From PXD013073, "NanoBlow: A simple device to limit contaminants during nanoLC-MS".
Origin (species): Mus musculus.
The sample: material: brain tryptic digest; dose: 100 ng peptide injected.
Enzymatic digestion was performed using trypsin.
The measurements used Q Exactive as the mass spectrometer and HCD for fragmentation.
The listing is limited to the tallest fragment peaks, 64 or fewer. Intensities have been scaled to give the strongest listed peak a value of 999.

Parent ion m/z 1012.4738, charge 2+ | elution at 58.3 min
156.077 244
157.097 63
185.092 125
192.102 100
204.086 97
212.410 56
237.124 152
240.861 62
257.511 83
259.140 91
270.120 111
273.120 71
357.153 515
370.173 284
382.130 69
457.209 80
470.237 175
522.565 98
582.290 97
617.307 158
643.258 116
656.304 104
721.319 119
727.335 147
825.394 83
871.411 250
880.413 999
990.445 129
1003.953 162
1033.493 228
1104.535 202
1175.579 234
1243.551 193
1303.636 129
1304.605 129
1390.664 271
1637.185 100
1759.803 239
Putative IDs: {"YTPSGQSGAAASESLFISNH": "99%"}
Modified residues: none
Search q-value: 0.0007
Protein: Fructose-bisphosphate aldolase A (Aldoa, P05064)
Identified fragments: 156.077 -> y1, 270.120 -> y2, 357.153 -> y3, 470.237 -> y4, 617.307 -> y5, 1033.493 -> y9, 1104.535 -> y10, 1175.579 -> y11, 1303.636 -> y13, 1390.664 -> y14, 880.413 -> y18^2, 721.319 -> b7, 871.411 -> y18-18^2, 237.124 -> a2, 1003.953 -> parent-17^2, 157.097 -> int PS-28, 185.092 -> int PS, 273.120 -> int SGQ, 370.173 -> int PSGQ